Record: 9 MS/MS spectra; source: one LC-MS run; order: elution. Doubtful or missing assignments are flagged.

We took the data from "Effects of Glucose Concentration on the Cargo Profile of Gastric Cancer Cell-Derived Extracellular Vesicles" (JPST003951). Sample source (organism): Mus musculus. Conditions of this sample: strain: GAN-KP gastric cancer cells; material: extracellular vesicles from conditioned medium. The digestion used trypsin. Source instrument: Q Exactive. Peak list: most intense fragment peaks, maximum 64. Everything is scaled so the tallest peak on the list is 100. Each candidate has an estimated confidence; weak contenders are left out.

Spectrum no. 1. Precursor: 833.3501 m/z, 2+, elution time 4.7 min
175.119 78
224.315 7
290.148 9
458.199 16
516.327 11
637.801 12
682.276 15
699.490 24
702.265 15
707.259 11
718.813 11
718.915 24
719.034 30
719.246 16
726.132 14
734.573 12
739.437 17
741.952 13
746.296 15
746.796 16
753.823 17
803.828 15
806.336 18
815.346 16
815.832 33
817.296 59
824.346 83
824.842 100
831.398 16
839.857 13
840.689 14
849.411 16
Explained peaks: 175.119 (y1 +R), 290.148 (y2 +D), 849.411 (y6), 458.199 (b4), 702.265 (b6 +ED), 817.296 (b7 +D), 746.296 (b12²⁺), 831.398 (y6-H2O), 824.346 (precursor-H2O²⁺), 824.842 (precursor-NH3²⁺), 746.796 (b12²⁺ 13C)
Possible sequences:
1) GREDEDDHRHEDR: probable, 90%
Formula: C63H96N26O28; Theoretical neutral mass: 1664.6887 Da; Share of listed intensity explained: 55%; Organism: Mus musculus; Order not fixed by the main ion series: G1-D4, E5-D6, H8-E11

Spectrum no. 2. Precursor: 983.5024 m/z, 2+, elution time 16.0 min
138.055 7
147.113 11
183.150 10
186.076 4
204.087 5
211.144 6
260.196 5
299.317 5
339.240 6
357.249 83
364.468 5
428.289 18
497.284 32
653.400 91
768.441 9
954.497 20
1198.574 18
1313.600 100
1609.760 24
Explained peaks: 147.113 (y1 +K), 260.196 (y2 +L), 357.249 (y3 +P), 428.289 (y4 +A), 653.400 (y7 +PGA), 497.284 (b4), 954.497 (b8), 1198.574 (b10 +ED), 1313.600 (b11 +D), 1609.760 (b15), 339.240 (y3-H2O), 183.150 (PL-CO internal), 211.144 (PL internal)
Possible sequences:
1) RKPDQTLDEDDPGAAPLK: probable, 90%
Formula: C83H136N24O31; Theoretical neutral mass: 1964.9803 Da; Share of listed intensity explained: 92%; Organism: Mus musculus; Order not fixed by the main ion series: R1-D4, Q5-D8, E9-D10, P12-A14

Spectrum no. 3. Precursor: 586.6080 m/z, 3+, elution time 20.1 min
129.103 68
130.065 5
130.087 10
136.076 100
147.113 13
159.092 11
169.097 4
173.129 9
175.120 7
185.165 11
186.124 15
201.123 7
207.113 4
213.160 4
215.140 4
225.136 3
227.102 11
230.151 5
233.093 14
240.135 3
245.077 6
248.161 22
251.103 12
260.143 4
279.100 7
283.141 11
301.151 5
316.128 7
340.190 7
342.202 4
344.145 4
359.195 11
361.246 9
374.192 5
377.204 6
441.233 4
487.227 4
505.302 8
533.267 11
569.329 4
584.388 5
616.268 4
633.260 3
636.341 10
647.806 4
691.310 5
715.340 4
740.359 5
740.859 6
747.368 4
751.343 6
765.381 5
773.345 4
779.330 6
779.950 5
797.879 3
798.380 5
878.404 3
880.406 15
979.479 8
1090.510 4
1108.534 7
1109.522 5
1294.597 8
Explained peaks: 147.113 (y1 +K), 248.161 (y2 +T), 377.204 (y3 +E), 505.302 (y4 +K), 636.341 (y5 +M), 765.381 (y6 +E), 880.406 (y7 +D), 979.479 (y8 +V), 1108.534 (y9 +E), 1294.597 (y10 +W), 647.806 (y10²⁺), 740.359 (y12²⁺ +GK), 797.879 (y13²⁺ +D), 279.100 (b2 +YD), 779.330 (b6), 878.404 (b7 +V), 691.310 (b11²⁺), 129.103 (y1-H2O), 130.087 (y1-NH3), 230.151 (y2-H2O), 359.195 (y3-H2O), 747.368 (y6-H2O), 374.192 (y6-H2O²⁺), 1090.510 (y9-H2O), 633.260 (b5-NH3), 251.103 (a2), 751.343 (a6), 186.124 (GK internal), 245.077 (DE internal), 260.143 (MK internal), 301.151 (DGK internal), 316.128 (WE internal), 344.145 (EVD internal), 136.076 (Y immonium), 159.092 (W immonium), 740.859 (y12²⁺ 13C), 798.380 (y13²⁺ 13C)
Possible sequences:
1) YDGKWEVDEMKETK: confident, 99%
Formula: C77H116N18O27S; Theoretical neutral mass: 1756.7978 Da; Share of listed intensity explained: 72%; Organism: Mus musculus; Order not fixed by the main ion series: G3-K4

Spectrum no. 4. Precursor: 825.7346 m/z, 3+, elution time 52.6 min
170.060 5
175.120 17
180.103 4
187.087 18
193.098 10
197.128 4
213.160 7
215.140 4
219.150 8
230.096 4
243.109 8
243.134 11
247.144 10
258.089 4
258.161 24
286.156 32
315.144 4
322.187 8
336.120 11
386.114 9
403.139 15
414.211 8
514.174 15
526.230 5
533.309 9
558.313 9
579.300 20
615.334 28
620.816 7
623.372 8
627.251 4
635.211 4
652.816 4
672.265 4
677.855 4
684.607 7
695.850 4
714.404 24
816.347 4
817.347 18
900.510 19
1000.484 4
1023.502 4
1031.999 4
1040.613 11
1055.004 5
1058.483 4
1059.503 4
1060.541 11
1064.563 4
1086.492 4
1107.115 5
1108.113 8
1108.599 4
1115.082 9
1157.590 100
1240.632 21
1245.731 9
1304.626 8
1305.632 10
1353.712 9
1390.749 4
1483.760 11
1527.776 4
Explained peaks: 175.120 (y1 +R), 322.187 (y2 +F), 558.313 (y4 +HV), 615.334 (y5 +G), 714.404 (y6 +V), 900.510 (y8 +SV), 1060.541 (y9 +C(+57.02)), 1157.590 (y10 +P), 579.300 (y10²⁺), 1304.626 (y11 +M(+15.99)), 652.816 (y11²⁺), 286.156 (b2 +VW), 414.211 (b3 +Q), 816.347 (b7), 1058.483 (b9 +LE), 1240.632 (y11-CH4SO), 620.816 (y11-CH4SO²⁺), 1353.712 (y12-CH4SO), 258.161 (a2), 215.140 (LE-CO internal), 219.150 (VF-CO internal), 230.096 (PC(+57.02)-CO internal), 243.109 (GGQ internal), 243.134 (LE internal), 247.144 (VF internal), 258.089 (PC(+57.02) internal), 315.144 (WQ internal), 403.139 (QC(+57.02)GG internal), 1305.632 (y11 13C)
Possible sequences:
1) VWQC(+57.02)GGQLEIM(+15.99)PC(+57.02)SVVGHVFR: confident, 98%
Formula: C108H167N31O30S3; Theoretical neutral mass: 2474.1657 Da; Share of listed intensity explained: 64%; Organism: Mus musculus; Order not fixed by the main ion series: V1-W2, C4-Q7, L8-E9, S14-V15, H18-V19

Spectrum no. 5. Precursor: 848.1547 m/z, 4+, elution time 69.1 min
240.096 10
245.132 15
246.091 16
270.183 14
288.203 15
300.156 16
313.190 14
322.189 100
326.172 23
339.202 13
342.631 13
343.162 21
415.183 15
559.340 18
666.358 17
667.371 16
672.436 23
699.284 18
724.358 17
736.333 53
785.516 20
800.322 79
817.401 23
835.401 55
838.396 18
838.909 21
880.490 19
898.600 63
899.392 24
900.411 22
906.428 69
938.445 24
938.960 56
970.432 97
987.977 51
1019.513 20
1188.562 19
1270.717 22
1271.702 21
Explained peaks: 322.189 (y2 +FR), 699.284 (y5 +M(+15.99)DD), 800.322 (y6 +T), 899.392 (y7 +V), 970.432 (y8 +A), 724.358 (b12²⁺), 838.396 (b14²⁺ +ID), 938.445 (b16²⁺ +AE), 987.977 (b17²⁺ +V), 906.428 (y8-CH4SO), 1019.513 (y9-CH4SO), 300.156 (IDA internal), 415.183 (DAEV internal)
Possible sequences:
1) KKM(+15.99)DLIDLEDETIDAEVMNSLAVTM(+15.99)DDFR: probable, 90%
Formula: C142H233N35O54S3; Theoretical neutral mass: 3388.5724 Da; Share of listed intensity explained: 47%; Organism: Mus musculus; Order not fixed by the main ion series: K1-T12, I13-D14, A15-E16, M18-L21, M25-D27, F28-R29

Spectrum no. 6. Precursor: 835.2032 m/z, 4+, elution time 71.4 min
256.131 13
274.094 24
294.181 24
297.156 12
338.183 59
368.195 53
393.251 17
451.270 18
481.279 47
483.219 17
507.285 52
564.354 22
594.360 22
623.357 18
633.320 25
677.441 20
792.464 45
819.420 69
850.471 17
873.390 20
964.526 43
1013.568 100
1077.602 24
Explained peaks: 1013.568 (y10), 507.285 (y10²⁺), 338.183 (b3 +SIH), 451.270 (b4 +I), 564.354 (b5 +I), 677.441 (b6 +L), 792.464 (b7 +D), 297.156 (PAQ internal), 368.195 (PAQA internal), 483.219 (PAQAD internal)
Possible sequences:
1) SIHIILDLTPNYQGQNAWFLPAQADIVATK: possible, 60%

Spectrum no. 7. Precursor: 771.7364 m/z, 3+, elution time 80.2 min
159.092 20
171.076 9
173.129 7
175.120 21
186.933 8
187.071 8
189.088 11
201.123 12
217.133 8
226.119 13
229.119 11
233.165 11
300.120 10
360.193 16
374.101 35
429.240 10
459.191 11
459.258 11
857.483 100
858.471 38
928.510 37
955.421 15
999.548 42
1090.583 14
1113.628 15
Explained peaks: 175.120 (y1 +R), 857.483 (y7), 429.240 (y7²⁺), 928.510 (y8 +A), 999.548 (y9 +A), 189.088 (b2 +TS), 955.421 (b8), 171.076 (b2-H2O), 300.120 (b3-H2O), 360.193 (PYV internal), 459.258 (PYVV internal)
Possible sequences:
1) TSEFMPYVVFIAAPELETLR: probable, 90%
Formula: C108H165N23O31S; Theoretical neutral mass: 2312.1763 Da; Share of listed intensity explained: 57%; Organism: Mus musculus; Order not fixed by the main ion series: T1-S2, E3-V8, V9-I11, P14-L19

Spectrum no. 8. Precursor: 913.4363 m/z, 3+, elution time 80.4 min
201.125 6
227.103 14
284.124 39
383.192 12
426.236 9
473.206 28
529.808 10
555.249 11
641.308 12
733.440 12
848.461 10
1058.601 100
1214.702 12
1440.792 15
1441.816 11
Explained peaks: 733.440 (y7), 848.461 (y8 +D), 1058.601 (y10 +PI), 529.808 (y10²⁺), 1214.702 (y12 +GV), 1440.792 (y14 +PE), 227.103 (PE internal), 284.124 (DPA internal), 383.192 (PEGV internal), 473.206 (PIM(+15.99)D internal)
Possible sequences:
1) (-17.03)-QC(+57.02)PIM(+15.99)DPAWEAPEGVPIDAIIFGGR: possible, 60%

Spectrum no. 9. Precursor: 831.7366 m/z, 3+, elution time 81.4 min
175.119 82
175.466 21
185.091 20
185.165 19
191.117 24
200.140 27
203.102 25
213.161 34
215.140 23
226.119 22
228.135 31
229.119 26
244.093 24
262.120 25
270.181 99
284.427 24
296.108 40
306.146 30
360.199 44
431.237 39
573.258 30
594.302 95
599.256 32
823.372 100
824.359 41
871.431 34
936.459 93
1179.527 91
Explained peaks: 175.119 (y1 +R), 360.199 (y3 +GQ), 431.237 (y4 +A), 594.302 (y5 +Y), 823.372 (y7 +ND), 936.459 (y8 +L), 200.140 (NI-CO internal), 228.135 (NI internal), 244.093 (NE internal), 262.120 (FN internal)
Possible sequences:
1) FTSC(+57.02)IAFFNILNELNDYAGQR: probable, 90%
Formula: C112H165N29O34S; Theoretical neutral mass: 2492.1794 Da; Share of listed intensity explained: 47%; Organism: Mus musculus; Order not fixed by the main ion series: F1-E13, N15-D16, G19-Q20